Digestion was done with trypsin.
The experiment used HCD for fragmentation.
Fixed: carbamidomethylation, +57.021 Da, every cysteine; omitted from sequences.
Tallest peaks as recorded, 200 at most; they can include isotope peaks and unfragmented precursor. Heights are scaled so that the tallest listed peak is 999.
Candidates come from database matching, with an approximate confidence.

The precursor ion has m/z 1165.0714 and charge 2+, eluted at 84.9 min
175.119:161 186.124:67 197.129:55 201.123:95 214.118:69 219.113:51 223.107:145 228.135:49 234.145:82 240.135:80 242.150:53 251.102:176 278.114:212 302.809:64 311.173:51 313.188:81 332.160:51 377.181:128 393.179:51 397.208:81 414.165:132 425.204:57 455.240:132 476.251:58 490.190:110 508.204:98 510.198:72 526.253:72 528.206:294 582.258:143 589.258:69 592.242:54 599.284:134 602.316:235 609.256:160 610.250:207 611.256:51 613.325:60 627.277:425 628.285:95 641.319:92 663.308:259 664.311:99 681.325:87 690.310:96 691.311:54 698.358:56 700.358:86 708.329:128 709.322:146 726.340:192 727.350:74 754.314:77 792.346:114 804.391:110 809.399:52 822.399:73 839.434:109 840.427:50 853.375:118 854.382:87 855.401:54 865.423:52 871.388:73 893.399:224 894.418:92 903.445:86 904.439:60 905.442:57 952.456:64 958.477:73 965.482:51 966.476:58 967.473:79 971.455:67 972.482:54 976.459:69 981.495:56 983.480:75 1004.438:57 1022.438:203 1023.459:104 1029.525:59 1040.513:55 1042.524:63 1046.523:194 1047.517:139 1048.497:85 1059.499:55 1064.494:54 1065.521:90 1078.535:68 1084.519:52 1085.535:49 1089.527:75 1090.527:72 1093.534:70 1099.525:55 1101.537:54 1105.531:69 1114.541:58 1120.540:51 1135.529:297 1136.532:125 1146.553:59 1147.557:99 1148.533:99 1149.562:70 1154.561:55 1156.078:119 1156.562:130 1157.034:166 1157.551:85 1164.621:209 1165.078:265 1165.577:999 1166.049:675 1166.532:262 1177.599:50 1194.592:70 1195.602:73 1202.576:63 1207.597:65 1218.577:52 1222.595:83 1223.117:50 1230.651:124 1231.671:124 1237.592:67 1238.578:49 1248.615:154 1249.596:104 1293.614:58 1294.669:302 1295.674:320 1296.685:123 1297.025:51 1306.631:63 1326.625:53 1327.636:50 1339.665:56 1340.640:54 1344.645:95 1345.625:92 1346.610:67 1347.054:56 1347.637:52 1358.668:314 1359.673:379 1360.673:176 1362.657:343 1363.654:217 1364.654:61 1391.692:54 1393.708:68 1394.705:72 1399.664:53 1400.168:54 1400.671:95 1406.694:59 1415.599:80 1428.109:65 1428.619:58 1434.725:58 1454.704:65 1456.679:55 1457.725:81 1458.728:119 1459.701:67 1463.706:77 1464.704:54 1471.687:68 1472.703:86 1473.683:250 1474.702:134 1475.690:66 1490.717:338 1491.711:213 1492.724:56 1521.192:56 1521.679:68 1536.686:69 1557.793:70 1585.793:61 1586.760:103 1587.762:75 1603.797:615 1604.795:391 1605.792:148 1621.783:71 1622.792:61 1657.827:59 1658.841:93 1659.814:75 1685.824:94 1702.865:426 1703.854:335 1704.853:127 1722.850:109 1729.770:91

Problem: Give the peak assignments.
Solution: 234.145 y2; 397.208 y3; 526.253 y4; 663.308 y5; 792.346 y6; 893.399 y7; 1022.438 y8; 1135.529 y9; 1248.615 y10; 1362.657 y11; 1490.717 y12; 1603.797 y13; 1702.865 y14; 958.477 y16++; 251.102 b2; 414.165 b3; 528.206 b4; 627.277 b5; 726.340 b6; 839.434 b7; 967.473 b8; 1194.592 b10; 1048.497 b17++; 1004.438 y8-H2O; 1344.645 y11-H2O; 1345.625 y11-NH3; 1472.703 y12-H2O; 1473.683 y12-NH3; 1585.793 y13-H2O; 1586.760 y13-NH3; 1685.824 y14-NH3; 510.198 b4-H2O; 609.256 b5-H2O; 610.250 b5-NH3; 708.329 b6-H2O; 709.322 b6-NH3; 822.399 b7-NH3; 1064.494 b9-NH3; 1177.599 b10-NH3; 223.107 a2; 599.284 a5; 1156.078 precursor-H2O++; 1156.562 precursor-NH3++; 186.124 internal-NV-CO; 214.118 internal-NV; 228.135 internal-NI; 242.150 internal-LQ; 278.114 internal-YN; 313.188 internal-NVV; 377.181 internal-YNV; 476.251 internal-YNVV; 611.256 b5-NH3 13C; 628.285 b5 13C; 664.311 y5 13C; 727.350 b6 13C; 1136.532 y9 13C; 1195.602 b10 13C; 1363.654 y11 13C; 1364.654 y11 13C2; 1491.711 y12 13C; 1492.724 y12 13C2; 1587.762 y13-NH3 13C; 1604.795 y13 13C; 1605.792 y13 13C2

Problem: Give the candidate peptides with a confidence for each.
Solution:
#1 SYYNVVLQNILETEHEYSK (confidence 0.99)